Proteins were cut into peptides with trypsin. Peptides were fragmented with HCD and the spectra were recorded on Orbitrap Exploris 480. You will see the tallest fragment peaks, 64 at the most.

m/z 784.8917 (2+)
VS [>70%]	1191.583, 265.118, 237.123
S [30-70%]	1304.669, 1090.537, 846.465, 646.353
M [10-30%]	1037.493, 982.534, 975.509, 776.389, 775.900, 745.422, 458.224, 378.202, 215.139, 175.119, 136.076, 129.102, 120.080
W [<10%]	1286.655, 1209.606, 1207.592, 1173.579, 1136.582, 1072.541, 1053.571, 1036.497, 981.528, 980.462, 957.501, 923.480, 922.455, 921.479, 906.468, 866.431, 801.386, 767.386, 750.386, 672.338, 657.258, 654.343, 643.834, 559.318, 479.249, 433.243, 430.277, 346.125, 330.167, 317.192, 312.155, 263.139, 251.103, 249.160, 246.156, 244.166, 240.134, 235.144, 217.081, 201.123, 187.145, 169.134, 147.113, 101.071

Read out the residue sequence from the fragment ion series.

The precursor is at m/z 784.8917, its charge is 2+, and its neutral mass is 1567.769 Da.

y ions read from the C-terminal end; the starting point is water plus a proton (19.018):
y1 175.119: +156.101 = R
y2 246.156: +71.037 = A
y3 317.192: +71.036 = A
y4 430.277: +113.085 = L/I
y5 559.318: +129.041 = E
y6 646.353: +87.035 = S
y7 745.422: +99.069 = V
y8 846.465: +101.043 = T
y9 975.509: +129.044 = E
y10 1090.537: +115.028 = D
y11 1191.583: +101.046 = T
y12 1304.669: +113.086 = L/I
MH+ exceeds the last y ion by 264.11, corresponding to possibly T + Y

b-ion series, N-terminus onward, starting at 1.007 (a proton):
b2 265.118: +264.111 = possibly T + Y
b3 378.202: +113.084 = L/I
b4 479.249: +101.047 = T

So far the sequence reads <264.111>LTDETVSELAAR, with masses in place of the unread parts. L is written for L/I.

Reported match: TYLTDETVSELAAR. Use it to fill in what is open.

264.111 Da is TY, whose residues add up to 264.111.
Peptide mass: 1567.773 Da (calculated).

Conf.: 99%
Annotation:
ion	m/z
Imm-Y	136.076
y1+	175.119
internal LT-CO	187.145
internal TV	201.123
internal LT	215.139
internal TD	217.081
a2+	237.123
y2+	246.156
b2+	265.118
internal LTD-H2O	312.155
y3+	317.192
internal LTD	330.167
internal TDE	346.125
b3+	378.202
y4+	430.277
b4+	479.249
y5+	559.318
y12-H2O++	643.834
y6+	646.353
y7+	745.422
y8+	846.465
y9-H2O+	957.501
y9+	975.509
y10+	1090.537
y11-H2O+	1173.579
y11+	1191.583
y12-H2O+	1286.655
y12+	1304.669